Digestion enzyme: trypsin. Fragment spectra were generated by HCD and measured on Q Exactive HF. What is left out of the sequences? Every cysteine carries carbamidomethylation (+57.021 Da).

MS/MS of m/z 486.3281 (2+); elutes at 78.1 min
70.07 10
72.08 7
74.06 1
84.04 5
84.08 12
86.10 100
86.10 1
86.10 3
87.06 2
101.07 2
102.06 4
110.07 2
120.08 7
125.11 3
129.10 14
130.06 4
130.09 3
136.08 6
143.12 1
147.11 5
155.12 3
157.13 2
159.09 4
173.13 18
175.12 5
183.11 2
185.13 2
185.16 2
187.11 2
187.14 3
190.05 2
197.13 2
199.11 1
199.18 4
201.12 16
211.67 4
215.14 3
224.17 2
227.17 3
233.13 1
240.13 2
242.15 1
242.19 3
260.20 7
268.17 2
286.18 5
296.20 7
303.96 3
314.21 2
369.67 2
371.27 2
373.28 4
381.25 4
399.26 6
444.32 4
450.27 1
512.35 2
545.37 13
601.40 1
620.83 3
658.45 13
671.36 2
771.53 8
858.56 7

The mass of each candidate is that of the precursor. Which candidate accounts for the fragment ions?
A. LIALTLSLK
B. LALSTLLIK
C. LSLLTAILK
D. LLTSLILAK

C. The number of matched b and y ions is 5 for A, 5 for B, 10 for C and 4 for D.

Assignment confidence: secure, 99%
Ions assigned: 147.11 y1, 260.20 y2, 373.28 y3, 444.32 y4, 545.37 y5, 658.45 y6, 771.53 y7, 858.56 y8, 201.12 b2, 314.21 b3, 129.10 y1-18, 130.09 y1-17, 242.19 y2-18, 183.11 b2-18, 296.20 b3-18, 173.13 a2, 157.13 int(AI-28), 185.13 int(AI), 187.14 int(LT-28), 197.13 int(LT-18), 199.18 int(LL-28), 215.14 int(LT), 227.17 int(LL), 268.17 int(LTA-18), 286.18 int(LTA), 399.26 int(LLTA), 74.06 immonium T, 84.08 immonium K-17, 86.10 immonium L/I